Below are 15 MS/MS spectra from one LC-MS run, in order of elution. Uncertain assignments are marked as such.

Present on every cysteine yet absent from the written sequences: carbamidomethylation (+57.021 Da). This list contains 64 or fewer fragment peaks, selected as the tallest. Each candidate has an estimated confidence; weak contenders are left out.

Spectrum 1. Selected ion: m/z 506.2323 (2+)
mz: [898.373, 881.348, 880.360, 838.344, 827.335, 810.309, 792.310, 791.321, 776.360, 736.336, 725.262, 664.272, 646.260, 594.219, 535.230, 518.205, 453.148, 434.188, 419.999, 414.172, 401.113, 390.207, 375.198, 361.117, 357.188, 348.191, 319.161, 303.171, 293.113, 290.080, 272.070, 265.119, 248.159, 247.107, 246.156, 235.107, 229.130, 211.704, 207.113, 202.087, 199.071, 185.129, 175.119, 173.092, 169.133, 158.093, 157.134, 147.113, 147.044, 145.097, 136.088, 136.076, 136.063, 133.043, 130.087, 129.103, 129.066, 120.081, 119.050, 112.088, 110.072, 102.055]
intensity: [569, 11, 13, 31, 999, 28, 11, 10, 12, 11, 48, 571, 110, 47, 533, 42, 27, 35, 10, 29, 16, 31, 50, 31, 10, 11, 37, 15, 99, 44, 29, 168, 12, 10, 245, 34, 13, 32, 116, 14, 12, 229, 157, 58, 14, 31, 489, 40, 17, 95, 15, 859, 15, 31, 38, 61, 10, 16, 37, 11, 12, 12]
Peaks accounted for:
- 102.055: immonium E
- 112.088: immonium R-NH3
- 133.043: immonium C(cam)
- 136.076: immonium Y
- 157.134: a2
- 158.093: y1-NH3
- 175.119: y1
- 185.129: b2
- 207.113: AY-CO internal
- 229.130: y2-NH3
- 235.107: AY internal
- 246.156: y2
- 265.119: YE-CO internal
- 272.070: EC-H2O internal
- 290.080: EC internal
- 293.113: YE internal
- 348.191: b3
- 357.188: y3-H2O
- 361.117: CEA internal
- 375.198: y3
- 414.172: y6^2
- 518.205: y4-NH3
- 535.230: y4
- 646.260: y5-H2O
- 664.272: y5
- 810.309: y6-NH3
- 827.335: y6
- 880.360: y7-H2O
- 881.348: y7-NH3
- 898.373: y7
Shortlist:
  LAYECEAR - very strong

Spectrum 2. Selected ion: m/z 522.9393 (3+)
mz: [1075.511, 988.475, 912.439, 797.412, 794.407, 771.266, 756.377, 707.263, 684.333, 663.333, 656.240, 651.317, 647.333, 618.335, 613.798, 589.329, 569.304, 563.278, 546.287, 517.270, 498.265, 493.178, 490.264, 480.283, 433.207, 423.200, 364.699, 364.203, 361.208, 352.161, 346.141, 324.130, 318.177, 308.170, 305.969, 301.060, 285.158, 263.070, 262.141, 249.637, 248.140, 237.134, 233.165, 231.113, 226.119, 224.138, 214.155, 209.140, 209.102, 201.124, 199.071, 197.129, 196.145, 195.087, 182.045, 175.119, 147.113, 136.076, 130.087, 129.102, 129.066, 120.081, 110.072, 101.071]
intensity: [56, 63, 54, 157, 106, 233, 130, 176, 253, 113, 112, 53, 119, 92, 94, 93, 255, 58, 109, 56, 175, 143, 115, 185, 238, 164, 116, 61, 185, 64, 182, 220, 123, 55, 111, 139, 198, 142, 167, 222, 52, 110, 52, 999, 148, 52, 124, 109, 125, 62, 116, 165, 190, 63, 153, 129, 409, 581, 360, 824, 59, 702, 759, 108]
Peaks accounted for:
- 101.071: a1
- 110.072: immonium H
- 120.081: immonium F
- 129.102: y1-H2O
- 130.087: y1-NH3
- 147.113: y1
- 214.155: a2
- 224.138: b2-H2O
- 318.177: y3
- 433.207: y4
- 517.270: precursor-NH3^3
- 546.287: y5
- 563.278: y10^2
- 613.798: y11^2
- 618.335: b6-H2O
- 647.333: y6
- 663.333: y12^2
- 756.377: b7-NH3
- 794.407: y7
- 988.475: y9
Shortlist:
  QLVTHGHFTLN[Deamidated]GNK - strong
  QLVTHGHFTLNGN[Deamidated]K - very weak
Too few site-determining ions to place the modification firmly.

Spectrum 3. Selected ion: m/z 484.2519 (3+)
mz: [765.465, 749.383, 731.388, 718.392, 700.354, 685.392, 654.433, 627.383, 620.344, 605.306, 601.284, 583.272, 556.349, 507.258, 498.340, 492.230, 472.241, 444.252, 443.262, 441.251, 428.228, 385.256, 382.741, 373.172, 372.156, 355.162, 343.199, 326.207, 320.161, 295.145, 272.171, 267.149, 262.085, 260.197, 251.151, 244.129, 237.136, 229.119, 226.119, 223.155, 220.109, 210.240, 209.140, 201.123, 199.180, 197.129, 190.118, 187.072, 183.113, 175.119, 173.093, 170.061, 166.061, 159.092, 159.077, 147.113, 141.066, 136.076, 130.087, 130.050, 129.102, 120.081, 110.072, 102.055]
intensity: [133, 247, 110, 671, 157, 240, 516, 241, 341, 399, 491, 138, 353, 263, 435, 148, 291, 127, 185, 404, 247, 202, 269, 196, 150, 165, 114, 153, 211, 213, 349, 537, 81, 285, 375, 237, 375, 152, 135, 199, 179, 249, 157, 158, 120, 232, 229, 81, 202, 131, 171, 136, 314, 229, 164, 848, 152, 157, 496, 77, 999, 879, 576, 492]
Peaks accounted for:
- 102.055: immonium E
- 129.102: y1-H2O
- 130.087: y1-NH3
- 147.113: y1
- 226.119: b2-H2O
- 244.129: b2
- 343.199: y3-NH3
- 355.162: b3-H2O
- 373.172: b3
- 443.262: y4-CH4SO
- 472.241: b4
- 507.258: y4
- 556.349: y5-CH4SO
- 583.272: b5-H2O
- 601.284: b5
- 620.344: y5
- 685.392: y6-CH4SO
- 700.354: b6
- 749.383: y6
Shortlist:
  KDEVEVEIM[Oxidation]NVK via the M+2 peak - very strong

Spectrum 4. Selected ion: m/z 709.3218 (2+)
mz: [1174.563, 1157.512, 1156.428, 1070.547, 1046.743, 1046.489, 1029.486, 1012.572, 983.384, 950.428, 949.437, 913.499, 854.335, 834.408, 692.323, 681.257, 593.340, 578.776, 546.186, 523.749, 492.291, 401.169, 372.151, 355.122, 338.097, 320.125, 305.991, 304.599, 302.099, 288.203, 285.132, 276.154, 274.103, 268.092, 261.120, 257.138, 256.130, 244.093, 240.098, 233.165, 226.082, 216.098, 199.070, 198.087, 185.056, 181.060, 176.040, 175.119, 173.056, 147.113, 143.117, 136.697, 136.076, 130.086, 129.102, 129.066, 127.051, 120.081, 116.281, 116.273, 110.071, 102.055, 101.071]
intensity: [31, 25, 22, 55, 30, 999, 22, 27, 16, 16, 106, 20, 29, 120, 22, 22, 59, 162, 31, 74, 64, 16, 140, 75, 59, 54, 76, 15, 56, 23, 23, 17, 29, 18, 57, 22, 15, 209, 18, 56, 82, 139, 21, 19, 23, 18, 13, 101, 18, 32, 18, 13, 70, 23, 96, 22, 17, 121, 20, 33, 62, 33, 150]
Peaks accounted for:
- 101.071: immonium Q
- 102.055: immonium E
- 120.081: immonium F
- 175.119: y1
- 216.098: a2
- 226.082: b2-H2O
- 244.093: b2
- 288.203: y2
- 355.122: b3-NH3
- 372.151: b3
- 492.291: y4
- 523.749: y10^2
- 578.776: y11-H2O^2
- 593.340: y5
- 834.408: y8
- 949.437: y9
- 1046.489: y10
- 1157.512: y11-NH3
Shortlist:
  NEQPDN[Ammonia-loss]GSTGFLR - moderate

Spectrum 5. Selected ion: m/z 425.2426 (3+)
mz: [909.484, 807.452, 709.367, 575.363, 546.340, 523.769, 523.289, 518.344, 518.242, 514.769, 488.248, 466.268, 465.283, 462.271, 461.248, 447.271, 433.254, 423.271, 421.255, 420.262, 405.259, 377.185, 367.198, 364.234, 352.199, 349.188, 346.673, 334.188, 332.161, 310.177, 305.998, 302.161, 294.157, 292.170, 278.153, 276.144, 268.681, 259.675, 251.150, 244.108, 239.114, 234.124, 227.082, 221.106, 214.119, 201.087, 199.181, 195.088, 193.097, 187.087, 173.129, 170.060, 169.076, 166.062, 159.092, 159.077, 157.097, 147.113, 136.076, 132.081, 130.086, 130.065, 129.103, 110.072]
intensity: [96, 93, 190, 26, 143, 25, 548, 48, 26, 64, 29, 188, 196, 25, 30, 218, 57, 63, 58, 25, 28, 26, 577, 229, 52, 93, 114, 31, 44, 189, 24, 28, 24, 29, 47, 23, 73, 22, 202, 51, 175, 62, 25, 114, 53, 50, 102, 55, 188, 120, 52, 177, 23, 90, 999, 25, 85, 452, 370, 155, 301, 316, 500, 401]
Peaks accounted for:
- 110.072: immonium H
- 129.103: y1-H2O
- 130.086: y1-NH3
- 136.076: immonium Y
- 147.113: y1
- 157.097: GV internal
- 159.092: immonium W
- 199.181: a2
- 214.119: GVG internal
- 221.106: HT-H2O internal
- 239.114: HT internal
- 244.108: WG internal
- 251.150: IH internal
- 310.177: y2
- 334.188: IHT-H2O internal
- 346.673: y6-NH3^2
- 349.188: y3-H2O
- 352.199: IHT internal
- 364.234: b3
- 367.198: y3
- 377.185: GVGY internal
- 447.271: b4-H2O
- 465.283: b4
- 466.268: y4
- 514.769: y9-H2O^2
- 523.289: y5
- 546.340: b5-H2O
- 709.367: y6
- 807.452: b7
- 909.484: y8
Shortlist:
  IIHTVWGVGYK via the M+1 peak - very strong

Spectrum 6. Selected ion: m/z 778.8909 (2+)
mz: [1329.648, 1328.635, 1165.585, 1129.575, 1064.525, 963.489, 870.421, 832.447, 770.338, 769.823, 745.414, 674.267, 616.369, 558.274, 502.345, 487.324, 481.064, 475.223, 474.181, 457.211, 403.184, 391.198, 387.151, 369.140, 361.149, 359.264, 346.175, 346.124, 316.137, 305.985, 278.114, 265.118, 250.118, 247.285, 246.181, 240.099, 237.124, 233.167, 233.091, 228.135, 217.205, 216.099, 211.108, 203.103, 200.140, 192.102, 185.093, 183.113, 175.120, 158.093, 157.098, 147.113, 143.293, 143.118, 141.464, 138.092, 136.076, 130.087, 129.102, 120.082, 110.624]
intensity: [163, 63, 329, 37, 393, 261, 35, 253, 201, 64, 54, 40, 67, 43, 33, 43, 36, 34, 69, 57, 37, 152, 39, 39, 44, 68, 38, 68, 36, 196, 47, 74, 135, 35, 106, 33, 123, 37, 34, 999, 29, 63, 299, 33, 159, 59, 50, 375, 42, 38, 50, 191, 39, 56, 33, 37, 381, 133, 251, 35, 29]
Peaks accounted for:
- 129.102: y1-H2O
- 130.087: y1-NH3
- 136.076: immonium Y
- 147.113: y1
- 185.093: TT-H2O internal
- 200.140: a2
- 203.103: TT internal
- 211.108: b2-NH3
- 228.135: b2
- 237.124: YT-CO internal
- 246.181: y2
- 250.118: NY-CO internal
- 265.118: YT internal
- 278.114: NY internal
- 346.124: SEE internal
- 359.264: y3
- 369.140: EEQ-H2O internal
- 387.151: EEQ internal
- 391.198: b3
- 474.181: SEEQ internal
- 475.223: b4-NH3
- 487.324: y4
- 616.369: y5
- 745.414: y6
- 832.447: y7
- 963.489: y8
- 1064.525: y9
- 1165.585: y10
- 1328.635: y11
- 1329.648: y11 13C
Shortlist:
  LNYTTMSEEQIVK via the M+1 peak - very strong

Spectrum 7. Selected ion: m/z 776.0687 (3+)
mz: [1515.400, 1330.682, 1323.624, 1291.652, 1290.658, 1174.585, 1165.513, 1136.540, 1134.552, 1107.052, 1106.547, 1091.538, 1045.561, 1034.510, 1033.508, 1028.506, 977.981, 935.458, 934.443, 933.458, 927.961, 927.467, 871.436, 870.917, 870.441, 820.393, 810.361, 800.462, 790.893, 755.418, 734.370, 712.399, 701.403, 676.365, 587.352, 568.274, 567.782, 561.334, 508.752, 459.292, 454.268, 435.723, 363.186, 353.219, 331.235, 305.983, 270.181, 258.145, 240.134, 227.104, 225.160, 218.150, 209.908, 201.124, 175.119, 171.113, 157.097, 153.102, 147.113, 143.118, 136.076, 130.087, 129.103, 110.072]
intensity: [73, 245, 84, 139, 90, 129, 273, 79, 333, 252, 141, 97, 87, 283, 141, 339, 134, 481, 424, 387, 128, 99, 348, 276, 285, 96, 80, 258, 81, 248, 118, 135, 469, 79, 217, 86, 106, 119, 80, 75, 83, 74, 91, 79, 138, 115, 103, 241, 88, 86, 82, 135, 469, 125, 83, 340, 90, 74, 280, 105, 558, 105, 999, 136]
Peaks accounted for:
- 110.072: immonium H
- 129.103: y1-H2O
- 130.087: y1-NH3
- 143.118: a2
- 147.113: y1
- 153.102: b2-H2O
- 171.113: b2
- 201.124: y2-NH3
- 218.150: y2
- 240.134: GVT-H2O internal
- 258.145: GVT internal
- 270.181: b3
- 331.235: y3
- 353.219: b4-H2O
- 454.268: b5-H2O
- 459.292: y4
- 587.352: y6
- 701.403: y7
- 734.370: y14^2
- 800.462: y8
- 870.917: y17^2
- 927.467: y18^2
- 927.961: y18^2 13C
- 977.981: y19^2
- 1028.506: y20^2
- 1034.510: b11-H2O
- 1045.561: y10
- 1106.547: y22^2
- 1107.052: y22^2 13C
- 1174.585: y11
- 1330.682: y13
Shortlist:
  IGVTTLGSEHGVENMVNGAQLAK via the M+1 peak - very strong

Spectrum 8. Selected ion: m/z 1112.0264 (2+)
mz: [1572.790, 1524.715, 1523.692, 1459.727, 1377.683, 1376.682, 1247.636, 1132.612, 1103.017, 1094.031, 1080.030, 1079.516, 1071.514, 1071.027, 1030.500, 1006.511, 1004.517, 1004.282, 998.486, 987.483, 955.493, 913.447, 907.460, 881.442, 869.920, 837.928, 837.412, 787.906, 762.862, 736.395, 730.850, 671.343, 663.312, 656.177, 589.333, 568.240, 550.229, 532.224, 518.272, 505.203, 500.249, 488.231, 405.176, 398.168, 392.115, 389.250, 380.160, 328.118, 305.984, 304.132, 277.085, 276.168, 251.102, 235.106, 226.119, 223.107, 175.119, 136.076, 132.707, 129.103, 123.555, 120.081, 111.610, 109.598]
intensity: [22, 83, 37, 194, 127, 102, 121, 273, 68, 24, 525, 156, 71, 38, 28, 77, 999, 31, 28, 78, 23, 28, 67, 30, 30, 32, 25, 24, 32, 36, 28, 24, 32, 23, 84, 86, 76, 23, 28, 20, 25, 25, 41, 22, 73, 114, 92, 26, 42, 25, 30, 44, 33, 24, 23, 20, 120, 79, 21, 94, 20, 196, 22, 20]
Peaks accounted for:
- 120.081: immonium F
- 136.076: immonium Y
- 175.119: y1
- 223.107: a2
- 235.106: SF internal
- 251.102: b2
- 276.168: y2
- 277.085: M[Oxidation]E internal
- 380.160: b3-H2O
- 389.250: y3
- 392.115: M[Oxidation]ED internal
- 398.168: b3
- 568.240: b5-H2O
- 589.333: y5
- 736.395: y6
- 907.460: y8
- 987.483: y9-NH3
- 1004.517: y9
- 1103.017: precursor-NH3^2
- 1132.612: y10
- 1247.636: y11
- 1376.682: y12
- 1377.683: y12 13C
- 1523.692: y13
- 1572.790: y14-CH4SO
Shortlist:
  YSFSTIM[Oxidation]EDKPGNFAELTR via the M+1 peak - very strong

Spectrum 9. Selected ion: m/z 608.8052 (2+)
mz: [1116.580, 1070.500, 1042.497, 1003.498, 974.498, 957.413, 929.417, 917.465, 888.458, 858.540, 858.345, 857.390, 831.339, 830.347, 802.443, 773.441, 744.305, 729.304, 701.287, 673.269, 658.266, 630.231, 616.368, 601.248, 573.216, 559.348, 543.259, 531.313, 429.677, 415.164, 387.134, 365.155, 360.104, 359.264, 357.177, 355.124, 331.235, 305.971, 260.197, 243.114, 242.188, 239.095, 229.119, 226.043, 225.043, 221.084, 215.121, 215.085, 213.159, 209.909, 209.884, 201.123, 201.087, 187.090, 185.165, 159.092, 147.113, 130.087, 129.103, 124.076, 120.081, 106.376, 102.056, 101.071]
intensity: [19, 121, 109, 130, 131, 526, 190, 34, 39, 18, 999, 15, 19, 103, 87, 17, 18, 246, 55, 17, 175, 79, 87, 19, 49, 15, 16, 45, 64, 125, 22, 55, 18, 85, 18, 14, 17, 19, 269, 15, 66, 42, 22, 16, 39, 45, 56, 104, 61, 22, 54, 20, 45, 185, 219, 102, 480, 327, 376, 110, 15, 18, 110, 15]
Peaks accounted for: no assignments
Shortlist: no reliable match

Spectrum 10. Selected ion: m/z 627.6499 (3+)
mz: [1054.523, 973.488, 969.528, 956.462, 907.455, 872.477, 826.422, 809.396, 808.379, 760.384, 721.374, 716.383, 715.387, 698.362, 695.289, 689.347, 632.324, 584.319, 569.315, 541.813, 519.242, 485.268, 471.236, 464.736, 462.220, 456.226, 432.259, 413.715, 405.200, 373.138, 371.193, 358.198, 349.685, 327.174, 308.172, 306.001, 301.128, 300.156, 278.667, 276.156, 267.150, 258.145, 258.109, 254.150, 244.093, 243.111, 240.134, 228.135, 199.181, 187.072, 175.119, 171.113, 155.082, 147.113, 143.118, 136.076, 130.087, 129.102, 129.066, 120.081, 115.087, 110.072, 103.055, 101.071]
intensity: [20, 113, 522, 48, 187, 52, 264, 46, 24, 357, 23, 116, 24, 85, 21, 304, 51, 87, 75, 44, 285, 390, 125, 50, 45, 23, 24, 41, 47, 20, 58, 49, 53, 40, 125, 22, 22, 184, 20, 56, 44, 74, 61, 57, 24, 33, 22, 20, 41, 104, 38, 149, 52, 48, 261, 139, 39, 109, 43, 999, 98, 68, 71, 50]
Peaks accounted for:
- 101.071: immonium Q
- 110.072: immonium H
- 120.081: immonium F
- 129.066: AG internal
- 129.102: y1-H2O
- 130.087: y1-NH3
- 136.076: immonium Y
- 143.118: a2
- 147.113: y1
- 171.113: b2
- 187.072: GE internal
- 228.135: IN internal
- 243.111: NQ internal
- 244.093: GGE internal
- 258.145: y2-H2O
- 276.156: y2
- 301.128: HY internal
- 308.172: b3
- 349.685: b6^2
- 373.138: GGEE internal
- 405.200: y3
- 413.715: b7^2
- 462.220: y4
- 471.236: b4
- 519.242: y5
- 584.319: b5
- 632.324: y6
- 689.347: y7
- 698.362: b6
- 760.384: y8
- 809.396: b7-NH3
- 826.422: b7
- 907.455: y9
- 956.462: b8-NH3
- 973.488: b8
- 1054.523: y10
Shortlist:
  AVHYINQFFAGIGGEEK via the M+1 peak - very strong

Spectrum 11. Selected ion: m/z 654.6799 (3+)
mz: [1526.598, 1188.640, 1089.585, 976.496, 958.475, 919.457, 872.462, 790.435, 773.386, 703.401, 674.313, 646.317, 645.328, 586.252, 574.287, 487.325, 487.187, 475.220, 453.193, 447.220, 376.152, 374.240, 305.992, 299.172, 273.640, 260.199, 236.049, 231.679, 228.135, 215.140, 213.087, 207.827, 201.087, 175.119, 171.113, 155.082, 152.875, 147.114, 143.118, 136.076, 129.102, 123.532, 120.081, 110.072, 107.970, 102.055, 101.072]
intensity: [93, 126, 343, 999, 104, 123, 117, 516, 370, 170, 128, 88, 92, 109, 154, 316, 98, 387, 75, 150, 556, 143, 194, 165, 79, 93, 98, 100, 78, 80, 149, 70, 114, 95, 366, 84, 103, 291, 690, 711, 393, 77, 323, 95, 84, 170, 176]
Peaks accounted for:
- 101.072: immonium Q
- 102.055: immonium E
- 129.102: y1-H2O
- 136.076: immonium Y
- 143.118: a2
- 147.114: y1
- 171.113: b2
- 213.087: PD internal
- 228.135: VQ internal
- 260.199: y2
- 299.172: b3
- 374.240: y3
- 376.152: PDY internal
- 475.220: PDYV internal
- 487.325: y4
- 574.287: PDYVV internal
- 646.317: a6
- 674.313: b6
- 703.401: y6
- 773.386: b7
- 790.435: y7
- 872.462: b8
- 958.475: y9-H2O
- 976.496: y9
- 1089.585: y10
- 1188.640: y11
Shortlist:
  AVQPDYVVIGESSELNLK via the M+1 peak - very strong

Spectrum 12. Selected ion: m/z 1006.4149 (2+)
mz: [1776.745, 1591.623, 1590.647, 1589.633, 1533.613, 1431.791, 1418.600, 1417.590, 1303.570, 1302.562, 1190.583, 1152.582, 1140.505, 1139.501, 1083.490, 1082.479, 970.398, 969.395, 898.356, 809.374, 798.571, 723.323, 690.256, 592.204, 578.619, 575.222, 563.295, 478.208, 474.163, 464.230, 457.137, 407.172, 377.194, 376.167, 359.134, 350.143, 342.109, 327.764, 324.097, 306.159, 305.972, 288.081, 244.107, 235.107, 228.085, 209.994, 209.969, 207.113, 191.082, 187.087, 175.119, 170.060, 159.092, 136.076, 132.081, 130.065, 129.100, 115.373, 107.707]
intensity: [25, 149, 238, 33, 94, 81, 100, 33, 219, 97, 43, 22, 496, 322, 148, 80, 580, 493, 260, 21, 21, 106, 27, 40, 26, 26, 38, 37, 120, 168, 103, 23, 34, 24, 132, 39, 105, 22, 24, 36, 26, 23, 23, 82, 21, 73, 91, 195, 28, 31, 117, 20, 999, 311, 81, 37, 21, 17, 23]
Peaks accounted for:
- 136.076: immonium Y
- 159.092: immonium W
- 175.119: y1
- 207.113: a2
- 235.107: b2
- 376.167: y3-NH3
- 407.172: YWG internal
- 474.163: WGDD internal
- 478.208: b4
- 575.222: b5-H2O
- 690.256: b6-H2O
- 970.398: y8
- 1083.490: y9
- 1140.505: y10
- 1303.570: y11
- 1418.600: y12
- 1533.613: y13
- 1590.647: y14
- 1776.745: y15
Shortlist:
  AYWGDDYGIACCVSAM[Oxidation]R via the M+1 peak - very strong

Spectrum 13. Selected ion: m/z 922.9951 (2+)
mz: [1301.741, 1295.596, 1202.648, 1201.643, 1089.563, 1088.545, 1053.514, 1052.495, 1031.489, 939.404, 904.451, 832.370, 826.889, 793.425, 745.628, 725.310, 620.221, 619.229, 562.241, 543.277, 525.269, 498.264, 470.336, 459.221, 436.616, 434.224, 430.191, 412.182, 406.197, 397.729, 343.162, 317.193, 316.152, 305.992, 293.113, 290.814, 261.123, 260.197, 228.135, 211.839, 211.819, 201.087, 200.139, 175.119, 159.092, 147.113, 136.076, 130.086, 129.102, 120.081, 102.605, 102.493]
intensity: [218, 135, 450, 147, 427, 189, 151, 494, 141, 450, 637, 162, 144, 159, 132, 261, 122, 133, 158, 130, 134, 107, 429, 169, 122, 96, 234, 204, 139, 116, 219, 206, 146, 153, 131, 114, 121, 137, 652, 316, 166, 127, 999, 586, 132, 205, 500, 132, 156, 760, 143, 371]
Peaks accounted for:
- 129.102: y1-H2O
- 130.086: y1-NH3
- 136.076: immonium Y
- 147.113: y1
- 200.139: a2
- 228.135: b2
- 260.197: y2
- 316.152: IDS internal
- 343.162: b3
- 412.182: b4-H2O
- 430.191: b4
- 470.336: y4
- 525.269: b5-H2O
- 543.277: b5
- 1088.545: y9
- 1201.643: y10
- 1202.648: y10 13C
Shortlist:
  NIDSLVLGCTHYPILK via the M+2 peak - very strong

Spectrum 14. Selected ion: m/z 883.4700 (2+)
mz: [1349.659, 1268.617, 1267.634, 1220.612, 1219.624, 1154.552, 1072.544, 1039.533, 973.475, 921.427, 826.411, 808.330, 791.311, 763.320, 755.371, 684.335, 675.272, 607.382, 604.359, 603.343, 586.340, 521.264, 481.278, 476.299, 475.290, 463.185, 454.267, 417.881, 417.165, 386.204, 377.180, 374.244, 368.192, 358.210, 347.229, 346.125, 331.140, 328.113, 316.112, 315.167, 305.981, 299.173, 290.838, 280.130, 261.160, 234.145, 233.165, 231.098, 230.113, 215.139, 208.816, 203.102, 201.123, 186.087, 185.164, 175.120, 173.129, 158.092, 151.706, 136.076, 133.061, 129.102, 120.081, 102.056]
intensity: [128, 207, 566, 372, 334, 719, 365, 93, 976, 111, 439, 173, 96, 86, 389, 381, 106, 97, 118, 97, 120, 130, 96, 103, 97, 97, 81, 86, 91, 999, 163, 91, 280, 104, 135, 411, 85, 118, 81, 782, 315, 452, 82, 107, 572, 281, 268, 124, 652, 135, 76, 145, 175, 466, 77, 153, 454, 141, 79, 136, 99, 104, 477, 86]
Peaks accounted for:
- 120.081: immonium F
- 129.102: y1-H2O
- 173.129: a2
- 201.123: b2
- 234.145: y2
- 299.173: INA internal
- 315.167: b3
- 347.229: y3
- 358.210: a4
- 368.192: b4-H2O
- 374.244: FIL internal
- 386.204: b4
- 481.278: b5-H2O
- 607.382: y5
- 1039.533: y9
- 1154.552: y10
- 1267.634: y11
Shortlist:
  SINAILN[Deamidated]GTCNFILSK - strong

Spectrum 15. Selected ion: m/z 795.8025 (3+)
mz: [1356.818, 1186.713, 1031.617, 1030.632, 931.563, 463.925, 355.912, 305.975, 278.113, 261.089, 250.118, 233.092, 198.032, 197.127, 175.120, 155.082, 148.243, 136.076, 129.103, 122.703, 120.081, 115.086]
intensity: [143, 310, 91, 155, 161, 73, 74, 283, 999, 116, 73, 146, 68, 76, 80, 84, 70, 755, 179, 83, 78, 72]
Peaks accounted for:
- 129.103: y1-H2O
- 136.076: immonium Y
- 155.082: GP internal
- 197.127: PV internal
- 250.118: a2
- 261.089: b2-NH3
- 278.113: b2
- 931.563: y9
- 1030.632: y10
- 1186.713: y12
- 1356.818: y14
Shortlist:
  YNIGPVLTGIGLGVVSNSLAAIKK via the M+1 peak - weak

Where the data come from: Species sampled: Clostridioides difficile 630. Sample details: strain: 630; material: spores; extract: total spore proteins, urea 8 M. The protein sample was treated with trypsin for digestion. Tandem mass spectra were obtained on Q Exactive HF by means of HCD fragmentation.